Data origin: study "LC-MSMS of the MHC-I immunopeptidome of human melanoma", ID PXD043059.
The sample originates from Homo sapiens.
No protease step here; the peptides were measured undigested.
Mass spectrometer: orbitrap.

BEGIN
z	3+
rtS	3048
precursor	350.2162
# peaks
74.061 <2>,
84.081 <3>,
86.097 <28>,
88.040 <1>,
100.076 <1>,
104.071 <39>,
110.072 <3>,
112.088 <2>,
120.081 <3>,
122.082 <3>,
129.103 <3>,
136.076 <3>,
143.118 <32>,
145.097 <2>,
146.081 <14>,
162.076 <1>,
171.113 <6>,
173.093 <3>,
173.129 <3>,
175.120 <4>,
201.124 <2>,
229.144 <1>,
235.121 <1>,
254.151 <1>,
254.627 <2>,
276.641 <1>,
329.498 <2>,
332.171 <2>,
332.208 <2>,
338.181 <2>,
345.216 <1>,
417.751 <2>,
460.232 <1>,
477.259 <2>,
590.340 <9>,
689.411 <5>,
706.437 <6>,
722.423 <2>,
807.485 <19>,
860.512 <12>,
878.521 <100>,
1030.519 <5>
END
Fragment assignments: y1 (175.12), y2 (338.18), y5 (706.44), y6 (807.49), y7 (878.52), b2 (171.11), y3-NH3 (477.26), y4-NH3 (590.34), y5-NH3 (689.41), y7-H2O (860.51), a2 (143.12), internal AT-CO (145.10), internal AT (173.09), internal TV-CO (173.13), internal TV (201.12), imm(T) (74.06), imm(L/I) (86.10), imm(R-NH3) (112.09), imm(Y) (136.08)
ID: GLATVIRYR 0.90
Modifications: none
Mass error: +7.5 ppm
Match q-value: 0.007
Measured neutral mass: 1047.627 Da
Order taken from the database: G1-L2, V5-R7